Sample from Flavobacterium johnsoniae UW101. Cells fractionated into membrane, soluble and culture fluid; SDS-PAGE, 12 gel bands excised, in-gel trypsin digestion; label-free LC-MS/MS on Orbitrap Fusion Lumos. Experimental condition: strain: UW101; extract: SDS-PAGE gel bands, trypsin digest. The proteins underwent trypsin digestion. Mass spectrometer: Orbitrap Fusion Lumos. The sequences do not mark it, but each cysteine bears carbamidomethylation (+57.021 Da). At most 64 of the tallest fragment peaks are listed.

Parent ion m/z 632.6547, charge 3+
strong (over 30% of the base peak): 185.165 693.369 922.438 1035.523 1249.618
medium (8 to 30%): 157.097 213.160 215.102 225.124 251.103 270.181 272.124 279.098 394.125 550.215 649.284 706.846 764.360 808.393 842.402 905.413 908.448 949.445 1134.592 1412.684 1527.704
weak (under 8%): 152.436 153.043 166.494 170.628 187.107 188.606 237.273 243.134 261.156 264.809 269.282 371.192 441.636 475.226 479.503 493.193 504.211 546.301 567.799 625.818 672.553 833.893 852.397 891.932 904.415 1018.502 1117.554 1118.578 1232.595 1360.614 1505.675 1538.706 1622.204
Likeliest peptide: LVGVDYDVINDFRENK, 99%
Monoisotopic mass: 1894.9425 Da | Source protein: Uncharacterized protein (Fjoh_0601, A5FMD1) | Protein positions: 1356-1371 | Species: Flavobacterium johnsoniae | Measured neutral mass: 1894.942 Da | Residues the ladder does not order: R13-E14, N15-K16
Identified fragments: y2 261.156; y4 546.301; y5 693.369; y6 808.393; y7 922.438; y8 1035.523; y9 1134.592; y9++ 567.799; y10 1249.618; y11 1412.684; y11++ 706.846; y12 1527.704; y12++ 764.360; y14++ 842.402; y15++ 891.932; b2 213.160; b3 270.181; y7-NH3 905.413; y8-NH3 1018.502; y10-NH3 1232.595; y14-NH3++ 833.893; a2 185.165; int(VG) 157.097; int(VD-CO) 187.107; int(VD) 215.102; int(DY-CO) 251.103; int(GVD) 272.124; int(DY) 279.098; int(VGVD) 371.192; int(DYD) 394.125; int(VDYD) 493.193